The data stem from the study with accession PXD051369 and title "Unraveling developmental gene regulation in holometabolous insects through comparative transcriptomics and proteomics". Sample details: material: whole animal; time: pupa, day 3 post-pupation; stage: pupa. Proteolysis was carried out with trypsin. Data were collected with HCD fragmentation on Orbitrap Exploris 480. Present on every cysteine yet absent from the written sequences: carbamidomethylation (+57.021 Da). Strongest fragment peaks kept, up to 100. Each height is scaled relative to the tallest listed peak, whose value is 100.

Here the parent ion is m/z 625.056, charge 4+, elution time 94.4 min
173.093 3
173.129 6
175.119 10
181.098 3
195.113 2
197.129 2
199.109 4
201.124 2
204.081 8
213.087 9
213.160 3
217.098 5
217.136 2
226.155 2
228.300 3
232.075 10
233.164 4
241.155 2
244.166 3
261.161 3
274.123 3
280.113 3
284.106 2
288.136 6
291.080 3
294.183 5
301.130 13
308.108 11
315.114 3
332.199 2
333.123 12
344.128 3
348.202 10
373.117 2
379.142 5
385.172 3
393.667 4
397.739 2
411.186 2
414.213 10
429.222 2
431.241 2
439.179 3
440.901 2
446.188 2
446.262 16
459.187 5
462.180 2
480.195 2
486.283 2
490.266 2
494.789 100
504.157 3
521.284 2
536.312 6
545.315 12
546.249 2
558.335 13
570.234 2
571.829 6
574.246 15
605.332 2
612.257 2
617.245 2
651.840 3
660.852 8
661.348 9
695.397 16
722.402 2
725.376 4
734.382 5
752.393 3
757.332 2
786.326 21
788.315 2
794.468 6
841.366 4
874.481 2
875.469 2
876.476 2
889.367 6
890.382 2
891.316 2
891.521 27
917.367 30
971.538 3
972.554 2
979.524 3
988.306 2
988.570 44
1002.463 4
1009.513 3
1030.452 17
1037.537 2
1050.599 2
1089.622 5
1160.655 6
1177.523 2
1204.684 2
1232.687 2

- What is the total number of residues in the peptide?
  The peptide is 21 residues long.

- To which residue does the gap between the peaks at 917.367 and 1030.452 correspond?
  It works out to 113.085, which fits leucine or isoleucine (L/I) (residue mass 113.084).

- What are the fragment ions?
  y1 +R	175.119
y5	558.335
y6 +H	695.397
y6^2	348.202
y7 +V	794.468
y7^2	397.739
y8 +P	891.521
y8^2	446.262
y9 +P	988.570
y9^2	494.789
y10 +T	1089.622
y10^2	545.315
y11 +A	1160.655
y12^2 +C	660.852
y12^3	440.901
y13^2 +F	734.382
b2 +YH	301.130
b3 +L	414.213
b4 +C	574.246
b6 +PD	786.326
b6^2	393.667
b7 +M	917.367
b7^2	459.187
b8 +I	1030.452
b9 +F	1177.523
y9-17	971.538
y10-18^2	536.312
y11-18^2	571.829
y12-18^2	651.840
y13-18^2	725.376
a4	546.249
a7	889.367
a8	1002.463
internal AT	173.093
internal TP-18	181.098
internal PP	195.113
internal PV	197.129
internal TP	199.109
internal CA-28	204.081
internal PD	213.087
internal LV	213.160
internal CA	232.075
internal IF-28	233.164
internal IF	261.161
internal LC	274.123
internal FC-28	280.113
internal PPV	294.183
internal FC	308.108
internal CAT-18	315.114
internal CAT	333.123
internal PDM	344.128
internal CPD	373.117
internal FCA	379.142
internal PPVH	431.241
internal FCAT	480.195
internal CPDM	504.157
y12^2 13C	661.348

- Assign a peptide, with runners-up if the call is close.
  YHLCPDMIFCATPPVHGNLVR (confidence 99%)

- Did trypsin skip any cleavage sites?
  No, none.

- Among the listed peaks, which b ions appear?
  b2, b3, b4, b6, b7, b8 and b9.

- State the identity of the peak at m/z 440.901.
  What appears at m/z 440.901 is y12^3, namely the last 12 residues (CATPPVHGNLVR), charge 3+.

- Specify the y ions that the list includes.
  y1, y5, y6, y7, y8, y9, y10, y11, y12 and y13.